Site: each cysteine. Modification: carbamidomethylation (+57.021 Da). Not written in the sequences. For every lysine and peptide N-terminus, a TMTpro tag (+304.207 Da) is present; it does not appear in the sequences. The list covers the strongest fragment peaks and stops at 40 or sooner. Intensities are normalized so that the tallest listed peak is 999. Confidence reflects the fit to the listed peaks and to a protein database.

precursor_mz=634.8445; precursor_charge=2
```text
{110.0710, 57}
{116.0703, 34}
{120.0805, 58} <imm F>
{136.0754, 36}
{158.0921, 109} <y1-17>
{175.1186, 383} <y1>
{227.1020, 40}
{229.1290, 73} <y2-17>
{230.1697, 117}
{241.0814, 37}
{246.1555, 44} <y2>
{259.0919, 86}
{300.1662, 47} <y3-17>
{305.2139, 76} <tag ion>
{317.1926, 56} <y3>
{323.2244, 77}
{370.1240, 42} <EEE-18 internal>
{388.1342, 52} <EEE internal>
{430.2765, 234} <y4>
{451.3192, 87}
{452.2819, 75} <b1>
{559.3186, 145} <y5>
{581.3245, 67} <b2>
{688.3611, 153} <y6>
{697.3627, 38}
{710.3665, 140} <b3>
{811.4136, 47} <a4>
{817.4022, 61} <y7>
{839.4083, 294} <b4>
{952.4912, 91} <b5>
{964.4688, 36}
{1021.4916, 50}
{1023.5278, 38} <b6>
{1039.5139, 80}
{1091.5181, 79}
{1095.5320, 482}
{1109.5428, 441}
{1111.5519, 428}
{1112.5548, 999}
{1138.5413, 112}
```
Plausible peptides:
  FEEELAAR (99%)
Modifications: only the fixed ones
Chemical formula: C50[13C]7H90N12[15N]2O18
Theoretical neutral mass: 1267.6733 Da
Bonds covered: 7 of 7
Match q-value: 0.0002
Protein's organism: Mus musculus

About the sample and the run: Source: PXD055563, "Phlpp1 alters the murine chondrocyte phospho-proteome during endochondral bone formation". In terms of species, the sample is from Mus musculus. Conditions of this sample: material: chondrocytes; extract: total protein (unenriched); fraction: 03. The digestion used trypsin. Spectra were acquired on Orbitrap Fusion Lumos.